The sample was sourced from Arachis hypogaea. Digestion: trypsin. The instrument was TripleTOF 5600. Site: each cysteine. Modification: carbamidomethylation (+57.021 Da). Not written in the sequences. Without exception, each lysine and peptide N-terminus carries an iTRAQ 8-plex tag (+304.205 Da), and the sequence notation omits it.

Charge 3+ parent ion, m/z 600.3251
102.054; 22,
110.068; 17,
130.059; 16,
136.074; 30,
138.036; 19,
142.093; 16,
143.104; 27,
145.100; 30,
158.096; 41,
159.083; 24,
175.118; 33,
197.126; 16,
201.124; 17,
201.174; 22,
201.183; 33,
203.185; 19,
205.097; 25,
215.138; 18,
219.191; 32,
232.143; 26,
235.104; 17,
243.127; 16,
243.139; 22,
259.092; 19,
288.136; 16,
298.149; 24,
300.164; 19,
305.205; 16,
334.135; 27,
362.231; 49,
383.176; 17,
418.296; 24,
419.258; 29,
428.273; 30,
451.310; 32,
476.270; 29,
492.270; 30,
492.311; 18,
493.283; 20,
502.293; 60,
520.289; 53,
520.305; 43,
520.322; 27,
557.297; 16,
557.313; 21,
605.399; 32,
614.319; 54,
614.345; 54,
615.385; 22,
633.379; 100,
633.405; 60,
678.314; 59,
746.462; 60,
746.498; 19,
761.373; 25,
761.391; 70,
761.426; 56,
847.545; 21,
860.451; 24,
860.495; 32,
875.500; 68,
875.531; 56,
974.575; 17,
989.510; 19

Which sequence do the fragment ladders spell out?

The precursor ion at m/z 600.3251 carries charge 3+, so its neutral mass is 1797.953 Da.

Beginning at water plus a proton (19.018), read the y ions from the C-terminus:
y1 175.118: +156.100 = R
y2 232.143: +57.025 = G
y? 678.314: +446.171 = an open gap
Spacing between the final y ion and MH+: 1120.65 = an open gap

Take a proton (1.007) as the start and read the b series from the N-terminus:
b1 362.231: +361.224 = G with the terminal +304.21
b2 419.258: +57.027 = G
b3 520.305: +101.047 = T
b4 633.379: +113.074 = L/I
b5 746.462: +113.083 = L/I
b6 875.500: +129.038 = E
b7 974.575: +99.075 = V

The complement of y 678.314 lies 147.08 from b 974.575: F

Together the steps give GGTLLEVF[446.171 Da]GR, with each open stretch written as its mass. L is written for L/I.

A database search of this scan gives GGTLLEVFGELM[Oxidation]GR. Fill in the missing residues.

Gap 446.171 -> GELM[Oxidation] (446.184)
Calculated mass 1797.960 Da; observed 1797.953 Da.

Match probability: 99%
Peak labels:
102.054  immonium E
175.118  y1
232.143  y2
334.135  int. FGE
362.231  b1
419.258  b2
492.311  a3
502.293  b3-H2O
520.305  b3
557.297  y5-CH4SO
614.319  y6-CH4SO
615.385  b4-H2O
633.379  b4
678.314  y6
746.462  b5
761.391  y7-CH4SO
860.451  y8-CH4SO
875.500  b6
974.575  b7